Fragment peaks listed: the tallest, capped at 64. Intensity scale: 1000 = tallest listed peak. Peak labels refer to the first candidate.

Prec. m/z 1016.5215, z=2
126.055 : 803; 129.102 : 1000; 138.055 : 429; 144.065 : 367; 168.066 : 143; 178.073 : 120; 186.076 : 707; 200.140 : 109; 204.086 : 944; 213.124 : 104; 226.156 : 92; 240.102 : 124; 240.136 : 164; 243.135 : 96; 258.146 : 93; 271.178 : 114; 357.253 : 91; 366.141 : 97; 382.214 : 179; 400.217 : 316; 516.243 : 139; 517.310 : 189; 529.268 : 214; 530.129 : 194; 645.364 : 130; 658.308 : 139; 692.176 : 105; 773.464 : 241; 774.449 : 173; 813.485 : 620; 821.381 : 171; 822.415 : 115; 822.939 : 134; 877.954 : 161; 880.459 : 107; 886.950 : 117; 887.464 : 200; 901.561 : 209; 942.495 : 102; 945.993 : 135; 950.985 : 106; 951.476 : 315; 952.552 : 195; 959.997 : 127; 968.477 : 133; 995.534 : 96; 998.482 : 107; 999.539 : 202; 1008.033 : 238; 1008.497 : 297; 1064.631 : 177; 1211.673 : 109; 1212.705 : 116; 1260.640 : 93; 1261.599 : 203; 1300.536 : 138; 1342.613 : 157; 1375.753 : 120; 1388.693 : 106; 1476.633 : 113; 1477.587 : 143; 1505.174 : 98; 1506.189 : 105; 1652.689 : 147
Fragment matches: y4 at 517.310 | y5 +Q at 645.364 | y6 +K at 773.464 | y7 +K at 901.561 | y8 +Y at 1064.631 | y9 +F at 1211.673 | b3 +AAK at 271.178 | b4 +E at 400.217 | b5 +E at 529.268 | b6 +E at 658.308 | b7 +Y at 821.381 | b13++ at 822.415 | b14++ +E at 886.950 | b15++ +Q at 950.985 | y2-NH3 at 243.135 | b4-H2O at 382.214 | b14-H2O++ at 877.954 | precursor-NH3++ at 1008.033
Top hit: AAKEEEYFYKKQKEQL
Confidence: 99%
Modifications: none | Elemental formula: C93H142N22O29 | Explained intensity: 23% | Backbone bonds with an ion: 13 of 15 | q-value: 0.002 | Protein's organism: Diaphorina citri | Neutral mass: 2031.028 Da | Stretches of unproven order: A1-K3

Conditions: The specimen is from Diaphorina citri. Enzyme field: none; sample not digested. Instrument used: Orbitrap Fusion Lumos.